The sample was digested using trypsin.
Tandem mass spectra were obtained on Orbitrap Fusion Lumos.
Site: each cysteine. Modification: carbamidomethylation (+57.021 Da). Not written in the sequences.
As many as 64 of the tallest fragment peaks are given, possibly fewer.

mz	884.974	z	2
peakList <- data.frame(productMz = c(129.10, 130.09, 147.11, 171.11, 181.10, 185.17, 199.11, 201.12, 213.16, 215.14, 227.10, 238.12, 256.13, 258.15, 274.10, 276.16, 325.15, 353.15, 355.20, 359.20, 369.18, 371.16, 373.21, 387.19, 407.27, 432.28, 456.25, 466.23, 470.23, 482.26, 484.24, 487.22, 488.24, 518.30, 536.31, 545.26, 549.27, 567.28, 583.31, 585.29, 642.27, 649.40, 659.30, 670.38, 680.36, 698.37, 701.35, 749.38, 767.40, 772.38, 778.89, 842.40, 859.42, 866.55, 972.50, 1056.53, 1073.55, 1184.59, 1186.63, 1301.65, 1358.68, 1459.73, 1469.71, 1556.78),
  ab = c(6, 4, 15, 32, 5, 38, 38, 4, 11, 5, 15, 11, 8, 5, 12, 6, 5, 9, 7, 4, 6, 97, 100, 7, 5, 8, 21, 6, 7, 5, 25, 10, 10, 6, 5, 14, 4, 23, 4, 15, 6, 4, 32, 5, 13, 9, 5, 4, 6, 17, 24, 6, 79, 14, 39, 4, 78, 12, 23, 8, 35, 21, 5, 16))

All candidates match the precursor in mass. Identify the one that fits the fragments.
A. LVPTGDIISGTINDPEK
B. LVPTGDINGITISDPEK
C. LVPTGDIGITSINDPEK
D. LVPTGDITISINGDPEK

The answer is D, LVPTGDITISINGDPEK.

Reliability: 99%
What each peak is: 147.11 is y1; 276.16 is y2; 373.21 is y3; 488.24 is y4; 545.26 is y5; 659.30 is y6; 772.38 is y7; 859.42 is y8; 972.50 is y9; 1073.55 is y10; 1186.63 is y11; 1301.65 is y12; 1358.68 is y13; 1459.73 is y14; 1556.78 is y15; 778.89 is y15^2; 213.16 is b2; 583.31 is b6; 129.10 is y1-18; 130.09 is y1-17; 258.15 is y2-18; 355.20 is y3-18; 470.23 is y4-18; 642.27 is y6-17; 842.40 is y8-17; 1056.53 is y10-17; 185.17 is a2; 171.11 is int(PT-28); 181.10 is int(PT-18); 199.11 is int(PT); 201.12 is int(IS); 215.14 is int(IT); 227.10 is int(PE); 238.12 is int(PTG-18); 256.13 is int(PTG); 274.10 is int(TGD); 371.16 is int(PTGD); 387.19 is int(TGDI); 484.24 is int(PTGDI); 585.29 is int(PTGDIT)